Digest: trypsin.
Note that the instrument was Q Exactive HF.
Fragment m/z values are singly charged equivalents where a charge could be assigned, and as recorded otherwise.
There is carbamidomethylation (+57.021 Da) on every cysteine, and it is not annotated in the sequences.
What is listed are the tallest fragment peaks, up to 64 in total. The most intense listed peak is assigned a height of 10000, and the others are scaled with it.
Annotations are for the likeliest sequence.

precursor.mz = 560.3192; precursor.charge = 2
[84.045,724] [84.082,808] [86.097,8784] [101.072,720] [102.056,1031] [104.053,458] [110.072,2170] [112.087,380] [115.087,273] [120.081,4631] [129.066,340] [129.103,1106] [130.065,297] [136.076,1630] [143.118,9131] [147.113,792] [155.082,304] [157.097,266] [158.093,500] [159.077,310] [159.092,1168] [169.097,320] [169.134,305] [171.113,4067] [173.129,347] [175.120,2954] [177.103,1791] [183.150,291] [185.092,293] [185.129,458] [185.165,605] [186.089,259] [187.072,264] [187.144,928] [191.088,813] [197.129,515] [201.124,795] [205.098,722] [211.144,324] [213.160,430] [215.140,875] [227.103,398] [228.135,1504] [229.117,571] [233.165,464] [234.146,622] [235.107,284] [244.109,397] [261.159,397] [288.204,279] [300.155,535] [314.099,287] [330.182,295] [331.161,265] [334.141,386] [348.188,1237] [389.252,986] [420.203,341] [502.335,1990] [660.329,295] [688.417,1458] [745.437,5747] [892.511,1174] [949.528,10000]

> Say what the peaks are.
175.12 y1 +R, 288.20 y2 +L, 389.25 y3 +T, 502.34 y4 +I, 688.42 y5 +W, 745.44 y6 +G, 892.51 y7 +F, 949.53 y8 +G, 171.11 b2 +AV, 228.14 b3 +G, 158.09 y1-NH3, 143.12 a2, 129.10 int(VG-CO), 157.10 int(VG), 177.10 int(GF-CO), 187.14 int(IT-CO), 197.13 int(IT-H2O), 205.10 int(GF), 215.14 int(IT), 244.11 int(GW), 86.10 imm(L/I), 112.09 imm(R-NH3), 120.08 imm(F), 159.09 imm(W)

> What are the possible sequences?
- AVGFGWITLR | near certain, 99%

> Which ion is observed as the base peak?
What appears at m/z 949.528 is y8, namely the last 8 residues (GFGWITLR), charge 1+.

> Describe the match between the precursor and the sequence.
Using the theoretical m/z of 560.3191, one obtains an error of +0.2 ppm.

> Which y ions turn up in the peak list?
y1, y2, y3, y4, y5, y6, y7 and y8.